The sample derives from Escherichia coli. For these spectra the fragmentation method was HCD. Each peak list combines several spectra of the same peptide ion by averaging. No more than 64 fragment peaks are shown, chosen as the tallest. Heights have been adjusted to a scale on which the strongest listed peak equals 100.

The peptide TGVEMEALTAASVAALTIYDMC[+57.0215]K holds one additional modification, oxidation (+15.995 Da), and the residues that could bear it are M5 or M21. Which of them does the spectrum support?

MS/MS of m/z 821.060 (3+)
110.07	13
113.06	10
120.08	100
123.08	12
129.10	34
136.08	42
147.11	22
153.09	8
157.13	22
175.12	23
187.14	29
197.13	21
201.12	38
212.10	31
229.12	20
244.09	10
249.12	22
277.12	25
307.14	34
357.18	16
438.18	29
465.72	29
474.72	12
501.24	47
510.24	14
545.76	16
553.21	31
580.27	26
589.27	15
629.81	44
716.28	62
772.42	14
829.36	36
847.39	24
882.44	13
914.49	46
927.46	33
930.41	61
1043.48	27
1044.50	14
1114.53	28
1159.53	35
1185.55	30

For y5 at 716.28, y6 at 829.36 and y7 at 930.41, M5 gives a match and placement on M21 gives none. M5 carries the modification: TGVEM[+15.9949]EALTAASVAALTIYDMC[+57.0215]K.

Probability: 98%
Peak annotations: {"y1-H2O": 129.10, "imm. Y": 136.08, "y1": 147.11, "int(VE-CO)": 201.12, "int(VE)": 229.12, "y2": 307.14, "y3": 438.18, "y7^2": 465.72, "y4": 553.21, "y5": 716.28, "y6": 829.36, "b8": 847.39, "y7": 930.41, "y8": 1043.48, "y9": 1114.53, "b12-H2O": 1159.53, "y10": 1185.55}